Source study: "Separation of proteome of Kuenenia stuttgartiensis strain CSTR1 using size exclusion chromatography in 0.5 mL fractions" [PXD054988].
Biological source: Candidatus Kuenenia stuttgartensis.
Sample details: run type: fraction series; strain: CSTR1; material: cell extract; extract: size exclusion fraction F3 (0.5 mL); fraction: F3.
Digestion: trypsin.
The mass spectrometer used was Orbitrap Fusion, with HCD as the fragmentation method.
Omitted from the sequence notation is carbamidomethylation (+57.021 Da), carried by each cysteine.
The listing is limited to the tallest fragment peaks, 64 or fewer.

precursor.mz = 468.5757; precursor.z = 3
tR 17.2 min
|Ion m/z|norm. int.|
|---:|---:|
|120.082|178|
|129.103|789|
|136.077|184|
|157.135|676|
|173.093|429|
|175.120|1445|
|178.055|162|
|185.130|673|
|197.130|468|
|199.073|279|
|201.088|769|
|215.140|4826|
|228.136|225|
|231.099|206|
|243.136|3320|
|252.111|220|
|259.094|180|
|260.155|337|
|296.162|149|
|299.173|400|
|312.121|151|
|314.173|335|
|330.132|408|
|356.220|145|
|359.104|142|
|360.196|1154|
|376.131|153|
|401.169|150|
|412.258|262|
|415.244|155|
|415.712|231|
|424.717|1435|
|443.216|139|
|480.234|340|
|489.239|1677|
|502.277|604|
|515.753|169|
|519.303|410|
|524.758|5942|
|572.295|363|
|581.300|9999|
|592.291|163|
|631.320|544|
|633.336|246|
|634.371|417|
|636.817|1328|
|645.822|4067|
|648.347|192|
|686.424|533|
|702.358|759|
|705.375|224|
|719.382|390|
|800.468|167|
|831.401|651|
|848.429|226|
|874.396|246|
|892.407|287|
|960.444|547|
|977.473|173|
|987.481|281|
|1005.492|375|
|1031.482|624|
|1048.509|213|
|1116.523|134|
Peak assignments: 175.120 = y1+, 519.303 = y4+, 260.155 = y4++, 648.347 = y5+, 719.382 = y6+, 360.196 = y6++, 848.429 = y7+, 424.717 = y7++, 977.473 = y8+, 489.239 = y8++, 1048.509 = y9+, 524.758 = y9++, 581.300 = y10++, 645.822 = y11++, 243.136 = b2+, 356.220 = b3+, 415.244 = y3-NH3+, 502.277 = y4-NH3+, 631.320 = y5-NH3+, 702.358 = y6-NH3+, 831.401 = y7-NH3+, 415.712 = y7-H2O++, 960.444 = y8-NH3+, 480.234 = y8-H2O++, 1031.482 = y9-NH3+, 515.753 = y9-H2O++, 572.295 = y10-H2O++, 636.817 = y11-H2O++, 215.140 = a2+, 157.135 = int IA-CO, 173.093 = int AE-CO, 185.130 = int IA, 201.088 = int AE, 231.099 = int EE-CO, 259.094 = int EE, 296.162 = int EIA-H2O, 312.121 = int AEE-H2O, 314.173 = int EIA, 330.132 = int AEE, 401.169 = int AEEA, 443.216 = int EIAE
Match: LEIAEEAESTRR
Confidence: 99%
Runners-up: n/a
Elemental formula: C57H98N18O23
Theoretical neutral mass: 1402.7052 Da
Cleavages seen: 9 of 11
Species: Kuenenia stuttgartiensis
Measured neutral mass: 1402.705 Da
Order not shown by the fragments: S9-R11